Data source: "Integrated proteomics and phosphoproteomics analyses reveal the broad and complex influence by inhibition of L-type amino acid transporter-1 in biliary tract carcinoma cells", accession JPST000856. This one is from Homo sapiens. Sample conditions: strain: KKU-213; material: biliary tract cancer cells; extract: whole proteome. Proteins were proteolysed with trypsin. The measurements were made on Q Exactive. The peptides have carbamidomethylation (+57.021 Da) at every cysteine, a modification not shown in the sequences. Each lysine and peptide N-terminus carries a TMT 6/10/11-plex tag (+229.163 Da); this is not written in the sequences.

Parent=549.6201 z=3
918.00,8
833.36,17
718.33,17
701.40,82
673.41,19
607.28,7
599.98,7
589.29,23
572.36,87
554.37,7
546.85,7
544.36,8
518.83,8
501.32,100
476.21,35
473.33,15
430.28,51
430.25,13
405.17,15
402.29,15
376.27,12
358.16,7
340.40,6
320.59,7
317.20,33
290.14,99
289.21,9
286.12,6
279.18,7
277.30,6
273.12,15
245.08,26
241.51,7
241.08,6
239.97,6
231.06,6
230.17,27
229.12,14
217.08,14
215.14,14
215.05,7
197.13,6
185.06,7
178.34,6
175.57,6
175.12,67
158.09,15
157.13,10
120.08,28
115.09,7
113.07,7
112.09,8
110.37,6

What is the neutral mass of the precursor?
1645.838 Da = 3 × (m/z − 1.00728).

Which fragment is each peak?
112.09 [R-17 immonium]; 158.09 [y1-17]; 175.12 [y1]; 217.08 [internal-DE-28]; 229.12 [internal-LD]; 230.17 [cleaved tag]; 231.06 [internal-DD]; 245.08 [internal-DE]; 273.12 [y2-17]; 289.21 [a1]; 290.14 [y2]; 317.20 [b1]; 358.16 [internal-ELD]; 402.29 [a2]; 405.17 [y3]; 430.28 [b2]; 473.33 [a3]; 476.21 [y4]; 501.32 [b3]; 544.36 [a4]; 572.36 [b4]; 589.29 [y5]; 673.41 [a5]; 701.40 [b5]; 718.33 [y6]; 833.36 [y7]

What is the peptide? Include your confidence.
1) SIAAELDELADDR	0.99